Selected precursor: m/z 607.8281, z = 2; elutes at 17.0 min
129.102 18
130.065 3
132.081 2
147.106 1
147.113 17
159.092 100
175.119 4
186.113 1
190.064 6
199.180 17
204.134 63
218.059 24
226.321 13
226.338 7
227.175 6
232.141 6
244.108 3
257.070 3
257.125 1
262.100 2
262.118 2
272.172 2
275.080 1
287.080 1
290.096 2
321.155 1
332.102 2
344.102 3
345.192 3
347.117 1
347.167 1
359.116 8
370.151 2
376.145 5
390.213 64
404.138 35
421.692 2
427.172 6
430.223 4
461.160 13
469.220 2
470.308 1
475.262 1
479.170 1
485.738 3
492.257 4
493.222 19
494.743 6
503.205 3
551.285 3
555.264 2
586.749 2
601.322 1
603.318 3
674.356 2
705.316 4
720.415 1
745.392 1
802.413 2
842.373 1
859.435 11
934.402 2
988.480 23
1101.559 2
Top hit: IIEGGAAQKDGR
Estimated probability: 0.99
Modified residues: none
Precursor mass error: +0.1 ppm
Bond coverage: 11 of 11
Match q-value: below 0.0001
From protein: Disks large homolog 3 (Dlg3, Q62936)
Position in protein: 278-289
Protein's organism: Rattus norvegicus
Observed mass: 1213.642 Da
Order not shown by the fragments: none
Labelled peaks: 175.119 is y1, 232.141 is y2, 347.167 is y3, 475.262 is y4, 603.318 is y5, 674.356 is y6, 745.392 is y7, 802.413 is y8, 859.435 is y9, 430.223 is y9(2+), 988.480 is y10, 494.743 is y10(2+), 1101.559 is y11, 551.285 is y11(2+), 227.175 is b2, 492.257 is b10(2+), 485.738 is y10-H2O(2+), 199.180 is a2

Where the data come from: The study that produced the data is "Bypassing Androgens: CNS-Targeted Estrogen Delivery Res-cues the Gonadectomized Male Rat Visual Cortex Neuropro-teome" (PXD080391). Source organism: Rattus norvegicus. Visual cortex homogenized in 8 M urea, reduced, alkylated, trypsin digested, C18 cleanup; nanoLC on PepMap Neo C18 with Orbitrap Exploris 480, positive mode, DDA (90 min gradient) and DIA (60 min, variable 8 m/z windows). Sample details: strain: Brown Norway; material: visual cortex. Proteins were digested with trypsin. Spectrometer: Orbitrap Exploris 480.